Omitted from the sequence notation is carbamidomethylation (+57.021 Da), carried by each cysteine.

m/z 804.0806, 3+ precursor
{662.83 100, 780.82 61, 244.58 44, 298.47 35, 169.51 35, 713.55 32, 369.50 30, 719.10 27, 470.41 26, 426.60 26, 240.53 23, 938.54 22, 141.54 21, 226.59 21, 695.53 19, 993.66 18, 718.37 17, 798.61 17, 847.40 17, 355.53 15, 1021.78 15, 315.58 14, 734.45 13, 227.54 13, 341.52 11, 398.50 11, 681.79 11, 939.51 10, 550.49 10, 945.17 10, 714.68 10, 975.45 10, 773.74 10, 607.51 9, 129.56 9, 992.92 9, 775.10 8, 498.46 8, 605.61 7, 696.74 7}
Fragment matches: 662.83 [y20+++], 780.82 [y24+++], 244.58 [y2], 298.47 [y3-NH3], 169.51 [b2], 713.55 [y7], 369.50 [b4], 426.60 [b5], 240.53 [b3], 141.54 [a2], 1021.78 [y21++], 315.58 [y3], 341.52 [a4], 681.79 [y21+++], 714.68 [y7 isotope], 975.45 [b21-H2O++], 773.74 [y15-H2O++], 498.46 [y5-NH3], 605.61 [y12++]
ID: APAEGPPGGIQPEAAEPKPTAEAPK (confidence 99%)
Mods: none; Precursor error: +1.0 ppm; Explained intensity: 62%; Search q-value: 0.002; Measured neutral mass: 2409.220 Da; Stretches of unproven order: P6-E13, A14-K18, P19-E22, P24-K25

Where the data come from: The digest was prepared with trypsin. Ions fragmented via HCD. The fragment scans are low resolution (about ±0.5 m/z).